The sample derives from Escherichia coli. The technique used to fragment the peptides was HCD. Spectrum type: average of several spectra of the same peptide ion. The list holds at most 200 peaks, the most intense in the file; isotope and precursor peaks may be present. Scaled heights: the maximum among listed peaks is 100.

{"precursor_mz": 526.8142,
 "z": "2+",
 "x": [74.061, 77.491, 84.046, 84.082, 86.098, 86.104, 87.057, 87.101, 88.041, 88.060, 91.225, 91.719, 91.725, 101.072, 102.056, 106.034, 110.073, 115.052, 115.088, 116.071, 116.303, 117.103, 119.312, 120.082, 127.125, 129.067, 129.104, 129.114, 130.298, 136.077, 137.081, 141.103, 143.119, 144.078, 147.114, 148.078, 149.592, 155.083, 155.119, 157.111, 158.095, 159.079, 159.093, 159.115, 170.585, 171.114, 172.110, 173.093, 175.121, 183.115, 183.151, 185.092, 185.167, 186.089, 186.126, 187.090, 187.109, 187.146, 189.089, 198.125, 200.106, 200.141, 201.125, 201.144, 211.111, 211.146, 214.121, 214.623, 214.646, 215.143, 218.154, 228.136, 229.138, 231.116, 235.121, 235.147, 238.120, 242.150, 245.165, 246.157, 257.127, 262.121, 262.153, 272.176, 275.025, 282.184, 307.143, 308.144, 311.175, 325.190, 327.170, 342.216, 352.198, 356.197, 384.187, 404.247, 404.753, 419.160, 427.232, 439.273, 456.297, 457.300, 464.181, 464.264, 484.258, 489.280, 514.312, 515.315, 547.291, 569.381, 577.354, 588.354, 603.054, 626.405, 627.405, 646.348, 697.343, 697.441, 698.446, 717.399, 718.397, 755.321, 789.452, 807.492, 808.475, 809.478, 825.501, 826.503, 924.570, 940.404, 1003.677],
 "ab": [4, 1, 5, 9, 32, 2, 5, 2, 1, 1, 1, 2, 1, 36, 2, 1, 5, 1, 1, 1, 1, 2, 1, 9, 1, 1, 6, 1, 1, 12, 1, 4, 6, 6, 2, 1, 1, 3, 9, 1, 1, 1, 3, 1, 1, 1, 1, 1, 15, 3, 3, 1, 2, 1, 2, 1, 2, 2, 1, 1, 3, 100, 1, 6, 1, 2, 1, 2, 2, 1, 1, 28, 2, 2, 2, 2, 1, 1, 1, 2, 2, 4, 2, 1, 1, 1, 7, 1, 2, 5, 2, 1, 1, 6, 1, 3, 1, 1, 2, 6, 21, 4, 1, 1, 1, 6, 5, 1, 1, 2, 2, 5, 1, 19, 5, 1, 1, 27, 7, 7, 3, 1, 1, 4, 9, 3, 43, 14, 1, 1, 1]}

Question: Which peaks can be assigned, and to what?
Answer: y1 175.121, y2 246.157, y4 456.297, y5 569.381, y6 626.405, y7 697.441, y8 825.501, y9 924.570, b1 129.067, b2 228.136, b3 356.197, b4 427.232, b5 484.258, y1-H2O 157.111, y1-NH3 158.095, y3-NH3 342.216, y4-NH3 439.273, y8-NH3 808.475, a1 101.072, a2 200.141, internal-GI-CO 143.119, internal-GI 171.114, internal-QA-CO 172.110, internal-IP-CO 183.151, internal-QA 200.106, internal-IP 211.146, internal-AGI 242.150, internal-QAG 257.127, internal-PLA 282.184, immonium Q-NH3 84.046, immonium L/I 86.098, immonium R 129.114, immonium L/I 13C 87.101, a2 13C 201.144, b2 13C 229.138, y4 13C 457.300, y6 13C 627.405, y7 13C 698.446, y8-NH3 13C 809.478, y8 13C 826.503

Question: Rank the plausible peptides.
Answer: [Carbamidomethyl]-AVQAGIPLAR
Estimated confidence: 99%